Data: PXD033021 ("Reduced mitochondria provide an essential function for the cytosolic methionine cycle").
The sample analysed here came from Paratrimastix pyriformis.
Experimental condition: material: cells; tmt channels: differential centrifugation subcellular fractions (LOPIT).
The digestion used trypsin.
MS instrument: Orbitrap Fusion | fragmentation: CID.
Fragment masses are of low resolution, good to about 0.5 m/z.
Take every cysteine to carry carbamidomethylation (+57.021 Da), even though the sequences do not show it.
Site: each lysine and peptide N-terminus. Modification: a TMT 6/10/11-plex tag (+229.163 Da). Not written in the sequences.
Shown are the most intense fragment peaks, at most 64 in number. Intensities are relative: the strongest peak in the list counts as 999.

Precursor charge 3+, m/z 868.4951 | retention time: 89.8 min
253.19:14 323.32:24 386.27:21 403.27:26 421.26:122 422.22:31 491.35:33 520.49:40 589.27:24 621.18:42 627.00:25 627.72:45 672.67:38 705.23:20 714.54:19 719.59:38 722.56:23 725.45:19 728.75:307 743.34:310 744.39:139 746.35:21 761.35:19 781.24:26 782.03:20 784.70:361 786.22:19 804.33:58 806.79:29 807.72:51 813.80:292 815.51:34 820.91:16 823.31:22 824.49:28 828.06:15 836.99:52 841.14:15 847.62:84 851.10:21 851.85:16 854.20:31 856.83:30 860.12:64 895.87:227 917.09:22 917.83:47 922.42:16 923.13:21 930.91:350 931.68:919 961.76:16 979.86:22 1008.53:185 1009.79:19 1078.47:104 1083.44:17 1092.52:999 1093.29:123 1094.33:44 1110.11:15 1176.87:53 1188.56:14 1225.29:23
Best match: RPTPGGTKPPLSAAAPGPAPASF
Estimated probability: 0.99
Runners-up: nothing close
Chemical formula: C113[13C]8H193N29[15N]2O32
Calculated mass: 2602.4637 Da
Precursor mass error: -0.1 ppm
Backbone bonds with an ion: 11 of 22
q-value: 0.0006
Protein's organism: Paratrimastix pyriformis
Precursor neutral mass: 2602.463 Da
Peptide ends: one end was not made by the enzyme
Order not shown by the fragments: P2-L11, P18-A19, P20-A21
Assignments: b1 at 386.27; y4-H2O at 403.27; y4 at 421.26; y4 M+1 at 422.22; y6 at 589.27; b19³⁺ at 728.75; y8 at 743.34; y8 M+1 at 744.39; b11²⁺ at 781.24; b21³⁺ at 784.70; b22³⁺ at 813.80; b12²⁺ at 824.49; b13²⁺ at 860.12; b14²⁺ at 895.87; b15²⁺ at 930.91; b16²⁺ at 979.86; b17²⁺ at 1008.53; b19²⁺ at 1092.52